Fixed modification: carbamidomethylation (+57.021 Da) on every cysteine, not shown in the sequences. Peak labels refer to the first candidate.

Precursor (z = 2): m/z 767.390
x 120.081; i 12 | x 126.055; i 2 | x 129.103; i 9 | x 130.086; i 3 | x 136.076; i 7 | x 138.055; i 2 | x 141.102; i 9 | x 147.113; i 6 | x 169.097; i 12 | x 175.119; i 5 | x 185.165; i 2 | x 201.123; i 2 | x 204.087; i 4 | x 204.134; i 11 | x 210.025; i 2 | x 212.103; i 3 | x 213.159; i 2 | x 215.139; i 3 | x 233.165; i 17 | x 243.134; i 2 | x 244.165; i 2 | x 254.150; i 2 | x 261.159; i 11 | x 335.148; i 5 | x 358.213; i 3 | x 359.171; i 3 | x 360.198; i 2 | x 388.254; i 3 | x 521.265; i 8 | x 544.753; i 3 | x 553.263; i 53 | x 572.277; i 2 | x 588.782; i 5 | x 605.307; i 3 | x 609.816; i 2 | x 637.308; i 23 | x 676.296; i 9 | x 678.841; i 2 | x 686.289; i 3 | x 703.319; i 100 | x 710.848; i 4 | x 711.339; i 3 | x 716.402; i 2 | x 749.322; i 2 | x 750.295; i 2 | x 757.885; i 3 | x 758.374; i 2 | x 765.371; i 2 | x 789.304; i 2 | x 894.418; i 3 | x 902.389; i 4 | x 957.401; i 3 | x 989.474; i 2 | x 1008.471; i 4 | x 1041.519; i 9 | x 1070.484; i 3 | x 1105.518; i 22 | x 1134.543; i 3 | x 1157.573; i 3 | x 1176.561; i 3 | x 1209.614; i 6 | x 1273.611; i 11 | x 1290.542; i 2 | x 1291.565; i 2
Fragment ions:
y1: 147.113
y2: 204.134
y4: 388.254
y8: 894.418
y9: 1008.471
y10: 1105.518
y10 2+: 553.263
y11: 1176.561
y11 2+: 588.782
y12: 1273.611
y12 2+: 637.308
y13 2+: 710.848
b2: 261.159
b3: 358.213
y1-H2O: 129.103
y1-NH3: 130.086
y10-CH4SO: 1041.519
y10-CH4SO 2+: 521.265
y10-NH3 2+: 544.753
y12-CH4SO: 1209.614
y12-CH4SO 2+: 605.307
y13-CH4SO 2+: 678.841
a2: 233.165
precursor-H2O 2+: 758.374
int. PA-CO: 141.102
int. PA: 169.097
int. PN: 212.103
imm F: 120.081
Sequences that fit:
1. IFPAPNEM(+15.99)TEAIGK (confidence 90%)
Formula: C68H108N16O22S
Calculated monoisotopic mass: 1532.7545 Da
Share of listed intensity explained: 56%
Bonds covered: 9 of 13
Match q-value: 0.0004
Residues the ladder does not order: E7-E10, A11-I12

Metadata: Digestion enzyme: trypsin. Fragmentation mode: HCD.